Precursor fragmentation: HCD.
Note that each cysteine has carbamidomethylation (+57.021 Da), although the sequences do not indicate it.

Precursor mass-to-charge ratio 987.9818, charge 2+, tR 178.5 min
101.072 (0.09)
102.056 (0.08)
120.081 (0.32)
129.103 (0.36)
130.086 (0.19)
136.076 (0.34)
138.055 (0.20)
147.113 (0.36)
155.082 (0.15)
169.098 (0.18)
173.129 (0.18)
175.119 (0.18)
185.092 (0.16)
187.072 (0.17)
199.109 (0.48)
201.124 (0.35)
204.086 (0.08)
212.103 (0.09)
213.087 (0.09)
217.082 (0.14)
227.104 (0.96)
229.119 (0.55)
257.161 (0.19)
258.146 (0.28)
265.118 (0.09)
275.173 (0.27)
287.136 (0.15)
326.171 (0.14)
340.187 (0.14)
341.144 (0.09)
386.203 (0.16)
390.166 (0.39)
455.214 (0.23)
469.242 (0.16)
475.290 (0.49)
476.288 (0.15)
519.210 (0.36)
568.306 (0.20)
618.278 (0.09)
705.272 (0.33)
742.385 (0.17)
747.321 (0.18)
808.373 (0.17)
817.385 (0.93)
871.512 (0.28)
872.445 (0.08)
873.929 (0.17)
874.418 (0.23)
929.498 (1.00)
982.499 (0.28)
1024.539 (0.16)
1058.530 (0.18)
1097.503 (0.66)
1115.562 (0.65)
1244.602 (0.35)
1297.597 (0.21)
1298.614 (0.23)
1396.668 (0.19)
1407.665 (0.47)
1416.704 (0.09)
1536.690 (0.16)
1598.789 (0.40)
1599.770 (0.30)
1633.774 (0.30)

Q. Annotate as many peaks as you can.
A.
- y(1) +K, 147.11
- y(2) +Q, 275.17
- y(4) +SI, 475.29
- y(8), 929.50
- y(9) +E, 1058.53
- y(10) +G, 1115.56
- y(11) +Q(+0.98), 1244.60
- y(12) +Y, 1407.67
- y(14) +PE, 1633.77
- y(14)^2, 817.39
- y(15)^2 +L, 873.93
- b(2) +ID, 229.12
- b(5) +LPE, 568.31
- y(1)-H2O, 129.10
- y(1)-NH3, 130.09
- y(2)-H2O, 257.16
- y(2)-NH3, 258.15
- y(14)-H2O^2, 808.37
- a(2), 201.12
- internal-PD-CO, 185.09
- internal-Q(+0.98)G, 187.07
- internal-PE-CO, 199.11
- internal-PD, 213.09
- internal-PE, 227.10
- internal-DLP, 326.17
- internal-LPE, 340.19
- internal-PEY, 390.17
- internal-DLPE, 455.21
- internal-PEYQ(+0.98), 519.21
- internal-PEYQ(+0.98)GE, 705.27
- imm Q, 101.07
- imm E, 102.06
- imm Y, 136.08

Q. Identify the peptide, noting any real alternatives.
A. IDLPEYQ(+0.98)GEPDEISIQK 99%

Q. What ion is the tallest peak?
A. m/z 929.498 represents y(8), namely the last 8 residues (PDEISIQK), charge 1+.

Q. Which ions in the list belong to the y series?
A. y1, y2, y4, y8, y9, y10, y11, y12, y14 and y15.

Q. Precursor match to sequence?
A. The computed m/z is 987.9808; the error is therefore +1.1 ppm.

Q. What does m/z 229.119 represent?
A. The annotation at m/z 229.119 is b(2), which stands for the first 2 residues (ID), charge 1+.